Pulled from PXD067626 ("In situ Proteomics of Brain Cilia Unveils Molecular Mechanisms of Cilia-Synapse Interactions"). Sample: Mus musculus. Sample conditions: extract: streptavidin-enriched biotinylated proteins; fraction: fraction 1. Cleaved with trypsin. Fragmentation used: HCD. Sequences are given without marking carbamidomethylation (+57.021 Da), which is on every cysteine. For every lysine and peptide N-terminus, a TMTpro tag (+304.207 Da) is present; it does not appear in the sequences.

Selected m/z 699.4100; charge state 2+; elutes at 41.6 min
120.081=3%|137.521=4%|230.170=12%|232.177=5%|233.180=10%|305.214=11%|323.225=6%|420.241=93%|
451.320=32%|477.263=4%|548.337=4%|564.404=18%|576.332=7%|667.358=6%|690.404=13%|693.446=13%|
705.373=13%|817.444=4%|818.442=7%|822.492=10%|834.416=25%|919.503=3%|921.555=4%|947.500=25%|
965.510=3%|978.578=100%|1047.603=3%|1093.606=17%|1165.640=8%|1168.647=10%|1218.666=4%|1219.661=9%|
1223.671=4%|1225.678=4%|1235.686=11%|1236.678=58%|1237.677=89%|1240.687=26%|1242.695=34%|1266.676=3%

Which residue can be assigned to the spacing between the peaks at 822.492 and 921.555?
Gap of 99.063 observed, consistent with residue mass 99.068 for valine (V).

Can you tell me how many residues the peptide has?
The peptide has 7 residues.

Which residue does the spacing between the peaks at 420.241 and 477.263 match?
Observed difference: 57.022. Matching residue: glycine (G). Residue mass: 57.021.

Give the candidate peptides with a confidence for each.
DGVEEIK, probability 0.99

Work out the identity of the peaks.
{"cleaved tag": 305.21, "b1": 420.24, "y1": 451.32, "b2": 477.26, "a3": 548.34, "y2": 564.40, "b3": 576.33, "prec-18(2+)": 690.40, "y3": 693.45, "b4": 705.37, "y4": 822.49, "b5": 834.42, "a6": 919.50, "y5": 921.56, "b6": 947.50, "y6": 978.58}

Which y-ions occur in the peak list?
y1, y2, y3, y4, y5 and y6.

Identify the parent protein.
Ribosomal protein S6 kinase alpha-2 (Rps6ka2, Q9WUT3), residues 307 to 313; it is shared, with other genes numbering 3.